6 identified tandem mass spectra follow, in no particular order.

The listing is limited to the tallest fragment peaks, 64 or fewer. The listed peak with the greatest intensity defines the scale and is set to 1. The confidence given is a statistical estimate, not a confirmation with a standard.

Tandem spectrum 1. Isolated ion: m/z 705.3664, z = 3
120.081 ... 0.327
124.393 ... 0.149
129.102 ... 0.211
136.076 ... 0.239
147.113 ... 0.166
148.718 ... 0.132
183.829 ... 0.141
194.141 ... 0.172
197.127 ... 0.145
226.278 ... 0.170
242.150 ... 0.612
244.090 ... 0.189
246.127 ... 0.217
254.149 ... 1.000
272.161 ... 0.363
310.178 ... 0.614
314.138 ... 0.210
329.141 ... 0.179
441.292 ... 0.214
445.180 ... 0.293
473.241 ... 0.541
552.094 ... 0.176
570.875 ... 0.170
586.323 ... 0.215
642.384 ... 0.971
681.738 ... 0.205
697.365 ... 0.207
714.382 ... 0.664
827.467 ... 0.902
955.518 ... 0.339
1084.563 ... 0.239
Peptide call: ASLLQAETTNEQLQIYYK isolated at M+1 (99%)
PTMs: none; Precursor neutral mass: 2113.077 Da (M+1 peak); Residues whose order the peaks leave open: A1-L3, L4-N10
Ion assignments: y1+ +K = 147.11; y2+ +Y = 310.18; y3+ +Y = 473.24; y4+ +I = 586.32; y5+ +Q = 714.38; y6+ +L = 827.47; y7+ +Q = 955.52; y8+ +E = 1084.56; b3+ +ASL = 272.16; y1-H2O+ = 129.10; b3-H2O+ = 254.15; int. LQ = 242.15; Y immonium = 136.08

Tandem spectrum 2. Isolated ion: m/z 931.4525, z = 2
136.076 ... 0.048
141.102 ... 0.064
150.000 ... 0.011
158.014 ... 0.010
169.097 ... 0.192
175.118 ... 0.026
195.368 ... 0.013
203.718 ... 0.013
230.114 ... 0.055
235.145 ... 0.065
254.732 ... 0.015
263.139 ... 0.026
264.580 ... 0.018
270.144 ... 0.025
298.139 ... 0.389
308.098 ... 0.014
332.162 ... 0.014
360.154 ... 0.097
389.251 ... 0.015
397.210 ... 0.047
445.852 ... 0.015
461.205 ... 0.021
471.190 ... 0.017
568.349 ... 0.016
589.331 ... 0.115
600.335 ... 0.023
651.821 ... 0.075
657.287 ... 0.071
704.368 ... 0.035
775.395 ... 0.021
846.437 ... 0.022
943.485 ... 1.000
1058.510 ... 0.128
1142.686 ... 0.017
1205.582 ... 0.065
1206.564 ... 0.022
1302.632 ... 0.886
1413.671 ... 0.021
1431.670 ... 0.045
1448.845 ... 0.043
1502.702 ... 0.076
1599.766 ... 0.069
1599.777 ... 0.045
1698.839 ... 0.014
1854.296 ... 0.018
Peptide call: VYPAEPFDPAADAETLR (99%)
PTMs: none; Precursor neutral mass: 1860.890 Da; Cleavage: one end was not made by the enzyme; Residues whose order the peaks leave open: V1-Y2, A11-D12, A13-E14, T15-L16
Ion assignments: y1+ +R = 175.12; y3+ +TL = 389.25; y5+ +AE = 589.33; y7+ +AD = 775.40; y8+ +A = 846.44; y9+ +P = 943.49; y10+ +D = 1058.51; y11+ +F = 1205.58; y12+ +P = 1302.63; y12++ = 651.82; y13+ +E = 1431.67; y14+ +A = 1502.70; y15+ +P = 1599.77; b2+ +VY = 263.14; y13-H2O+ = 1413.67; a2+ = 235.15; int. PA-CO = 141.10; int. PA = 169.10; int. PAE = 298.14; int. YPA = 332.16; int. PFD = 360.15; int. YPAE = 461.21; int. PAEPFD = 657.29; Y immonium = 136.08

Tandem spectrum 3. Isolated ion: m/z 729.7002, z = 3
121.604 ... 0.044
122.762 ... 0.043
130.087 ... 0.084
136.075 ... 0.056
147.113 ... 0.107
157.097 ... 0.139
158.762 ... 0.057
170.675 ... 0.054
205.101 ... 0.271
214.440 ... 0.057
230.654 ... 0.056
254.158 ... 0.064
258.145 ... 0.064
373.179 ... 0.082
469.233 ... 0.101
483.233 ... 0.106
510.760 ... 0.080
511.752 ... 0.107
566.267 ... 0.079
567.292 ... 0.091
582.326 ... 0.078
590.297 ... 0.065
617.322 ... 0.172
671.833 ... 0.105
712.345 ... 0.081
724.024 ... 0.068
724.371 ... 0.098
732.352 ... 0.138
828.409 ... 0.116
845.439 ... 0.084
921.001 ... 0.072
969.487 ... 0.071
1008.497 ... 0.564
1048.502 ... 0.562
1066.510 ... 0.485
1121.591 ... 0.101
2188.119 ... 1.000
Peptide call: TMDIRPNHTIYIN(deam)NLNEK (85%)
PTMs: deamidation on N13; Precursor neutral mass: 2186.079 Da; Residues whose order the peaks leave open: T1-N7, N14-E17
Ion assignments: y1+ +K = 147.11; y5+ = 617.32; y6+ +N(deam) = 732.35; y7+ +I = 845.44; y8+ +Y = 1008.50; y9+ +I = 1121.59; b7+ = 828.41; b8++ +H = 483.23; b9+ +T = 1066.51; b10++ +I = 590.30; b11++ +Y = 671.83; y1-NH3+ = 130.09; y2-H2O+ = 258.15; y3-NH3+ = 373.18; y16-NH3++ = 969.49; b9-H2O+ = 1048.50; a2+ = 205.10; precursor-NH3+++ = 724.02; Y immonium = 136.08

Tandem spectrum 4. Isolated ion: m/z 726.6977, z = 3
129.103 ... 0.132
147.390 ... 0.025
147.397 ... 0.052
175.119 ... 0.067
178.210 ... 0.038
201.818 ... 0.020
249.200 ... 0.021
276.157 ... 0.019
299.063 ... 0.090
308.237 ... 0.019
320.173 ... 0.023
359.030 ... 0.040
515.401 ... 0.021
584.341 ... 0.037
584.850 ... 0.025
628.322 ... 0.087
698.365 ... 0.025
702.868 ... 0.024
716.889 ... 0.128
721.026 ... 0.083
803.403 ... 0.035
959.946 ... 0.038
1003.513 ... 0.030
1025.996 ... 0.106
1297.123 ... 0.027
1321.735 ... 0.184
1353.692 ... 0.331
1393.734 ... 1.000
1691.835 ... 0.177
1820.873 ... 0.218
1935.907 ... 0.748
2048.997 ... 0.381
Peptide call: KLDESAENSVTQQVESTRR isolated at M+1 (85%)
PTMs: none; Precursor neutral mass: 2177.071 Da (M+1 peak); Residues whose order the peaks leave open: S5-E7, N8-T11, Q12-R18
Ion assignments: y1+ +R = 175.12; y8+ = 1003.51; y12++ = 702.87; y15+ +SAE = 1691.84; y16+ +E = 1820.87; y17+ +D = 1935.91; y18+ +L = 2049.00; y17-NH3++ = 959.95

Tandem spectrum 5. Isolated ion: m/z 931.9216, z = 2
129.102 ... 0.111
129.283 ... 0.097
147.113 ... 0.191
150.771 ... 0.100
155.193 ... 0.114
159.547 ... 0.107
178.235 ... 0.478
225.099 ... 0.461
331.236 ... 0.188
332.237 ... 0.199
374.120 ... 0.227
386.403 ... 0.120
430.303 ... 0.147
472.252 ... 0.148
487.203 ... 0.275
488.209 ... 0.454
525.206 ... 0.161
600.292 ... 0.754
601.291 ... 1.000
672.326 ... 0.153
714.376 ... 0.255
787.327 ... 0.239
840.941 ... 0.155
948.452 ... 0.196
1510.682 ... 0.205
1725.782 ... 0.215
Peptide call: HSQGDYVQEC(cam)NN(deam)GLIK (95%)
PTMs: carbamidomethylation on C10 and deamidation on N12; Precursor neutral mass: 1861.829 Da; Residues whose order the peaks leave open: G4-D5, Y6-V7, E9-N12, G13-I15
Ion assignments: y1+ +K = 147.11; y4+ +GLI = 430.30; y8+ = 948.45; y13+ = 1510.68; y15+ +SQ = 1725.78; b2+ +HS = 225.10; b5+ +QGD = 525.21; b7+ +YV = 787.33; y1-H2O+ = 129.10

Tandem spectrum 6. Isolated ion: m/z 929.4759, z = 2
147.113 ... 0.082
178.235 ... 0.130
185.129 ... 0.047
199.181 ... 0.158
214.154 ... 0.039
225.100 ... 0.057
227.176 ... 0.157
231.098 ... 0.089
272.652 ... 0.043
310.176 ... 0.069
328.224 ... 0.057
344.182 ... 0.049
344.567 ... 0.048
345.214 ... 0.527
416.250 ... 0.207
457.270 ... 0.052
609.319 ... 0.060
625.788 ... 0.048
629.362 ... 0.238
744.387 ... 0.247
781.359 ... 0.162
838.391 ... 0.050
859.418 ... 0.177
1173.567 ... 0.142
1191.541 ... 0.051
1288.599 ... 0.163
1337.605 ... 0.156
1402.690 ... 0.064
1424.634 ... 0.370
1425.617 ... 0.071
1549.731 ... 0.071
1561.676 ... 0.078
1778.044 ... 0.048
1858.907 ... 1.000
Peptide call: LLTELDNSIDN(deam)NVAPTK (95%)
PTMs: deamidation on N11; Precursor neutral mass: 1856.937 Da; Residues whose order the peaks leave open: N7-I9, N12-V13, P15-T16
Ion assignments: y1+ +K = 147.11; y3+ +PT = 345.21; y4+ +A = 416.25; y6+ +NV = 629.36; y7+ +N(deam) = 744.39; y8+ +D = 859.42; y11+ +NSI = 1173.57; y12+ +D = 1288.60; b2+ +LL = 227.18; b3+ +T = 328.22; b4+ +E = 457.27; a2+ = 199.18; int. TE = 231.10; int. LTE = 344.18

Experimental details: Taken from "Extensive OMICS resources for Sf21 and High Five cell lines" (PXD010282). The study's record names Spodoptera frugiperda and Trichoplusia ni. The peptides result from digestion with trypsin. The peak lists were processed by MaxQuant, which moves fragments of known charge to their 1+ m/z.